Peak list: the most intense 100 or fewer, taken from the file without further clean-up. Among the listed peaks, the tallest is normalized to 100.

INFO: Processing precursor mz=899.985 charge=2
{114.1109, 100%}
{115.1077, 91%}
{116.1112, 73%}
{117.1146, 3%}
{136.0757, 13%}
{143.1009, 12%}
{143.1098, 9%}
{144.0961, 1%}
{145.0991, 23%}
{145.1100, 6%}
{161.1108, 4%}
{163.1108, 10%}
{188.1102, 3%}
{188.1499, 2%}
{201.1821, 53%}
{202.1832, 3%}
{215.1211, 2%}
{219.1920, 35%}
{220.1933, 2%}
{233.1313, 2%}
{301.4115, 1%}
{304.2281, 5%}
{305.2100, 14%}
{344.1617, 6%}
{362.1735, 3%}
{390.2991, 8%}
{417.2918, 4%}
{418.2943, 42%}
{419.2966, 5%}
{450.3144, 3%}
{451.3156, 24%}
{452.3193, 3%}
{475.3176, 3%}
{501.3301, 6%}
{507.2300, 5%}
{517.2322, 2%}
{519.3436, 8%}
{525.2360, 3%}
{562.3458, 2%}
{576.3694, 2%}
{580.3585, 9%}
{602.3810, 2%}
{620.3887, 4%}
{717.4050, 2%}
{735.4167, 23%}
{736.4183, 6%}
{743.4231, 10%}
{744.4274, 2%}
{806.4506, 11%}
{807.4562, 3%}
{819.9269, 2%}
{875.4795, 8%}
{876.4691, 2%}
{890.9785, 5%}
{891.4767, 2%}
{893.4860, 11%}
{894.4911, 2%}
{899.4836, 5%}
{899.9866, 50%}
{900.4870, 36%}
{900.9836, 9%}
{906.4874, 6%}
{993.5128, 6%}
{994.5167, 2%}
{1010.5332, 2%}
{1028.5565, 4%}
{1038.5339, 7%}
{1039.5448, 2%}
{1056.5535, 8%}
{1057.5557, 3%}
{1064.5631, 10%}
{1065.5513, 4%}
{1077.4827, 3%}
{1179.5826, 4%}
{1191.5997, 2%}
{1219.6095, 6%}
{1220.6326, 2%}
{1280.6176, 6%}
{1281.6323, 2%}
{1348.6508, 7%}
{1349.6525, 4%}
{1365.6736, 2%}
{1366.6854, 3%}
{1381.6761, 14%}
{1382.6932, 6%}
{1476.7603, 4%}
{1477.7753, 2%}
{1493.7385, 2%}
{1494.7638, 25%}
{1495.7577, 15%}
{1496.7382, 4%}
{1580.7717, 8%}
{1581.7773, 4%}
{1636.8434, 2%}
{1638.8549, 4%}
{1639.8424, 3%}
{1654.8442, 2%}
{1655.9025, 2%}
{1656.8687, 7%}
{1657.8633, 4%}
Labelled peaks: y1 451.3156 | y2 580.3585 | y3 743.4231 | y4 906.4874 | y5 993.5128 | y6 1064.5631 | y7 1179.5826 | y8 1280.6176 | y9 1381.6761 | b1 418.2943 | b2 519.3436 | b3 620.3887 | b4 735.4167 | b5 806.4506 | b6 893.4860 | b7 1056.5535 | b8 1219.6095 | b9 1348.6508 | y2-H2O 562.3458 | b2-H2O 501.3301 | b3-H2O 602.3810 | b4-H2O 717.4050 | b6-H2O 875.4795 | b7-H2O 1038.5339 | a1 390.2991 | a7 1028.5565 | p-H2O²⁺ 890.9785 | p²⁺ 899.9866 | imm(Y) 136.0757 | cleaved tag 305.2100 | reporter 114.1109 | reporter 115.1077 | reporter 116.1112 | reporter 117.1146 | b1 isotope 419.2966 | y1 isotope 452.3193 | b4 isotope 736.4183 | y3 isotope 744.4274 | b5 isotope 807.4562 | p-H2O²⁺ isotope 891.4767 | b6 isotope 894.4911 | p²⁺ isotope 900.4870 | p²⁺ 2nd isotope 900.9836 | y5 isotope 994.5167 | b7-H2O isotope 1039.5448 | b7 isotope 1057.5557 | b9 isotope 1349.6525
Best candidate: [+304.2054]-LTTDASYYEK[+304.2054] - high, 99%
Chemical formula: C67[13C]14H127N17[15N]2O26
Monoisotopic mass: 1797.9610 Da
Neutral mass: 1797.955 Da
Residues the ladder does not order: none

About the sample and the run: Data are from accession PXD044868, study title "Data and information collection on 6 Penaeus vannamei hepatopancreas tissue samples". Derived from Penaeus vannamei. Experimental condition: material: hepatopancreas; treatment: white spot syndrome virus infection; time: 12 h post infection. For digestion, trypsin was used. Instrument: Q Exactive HF.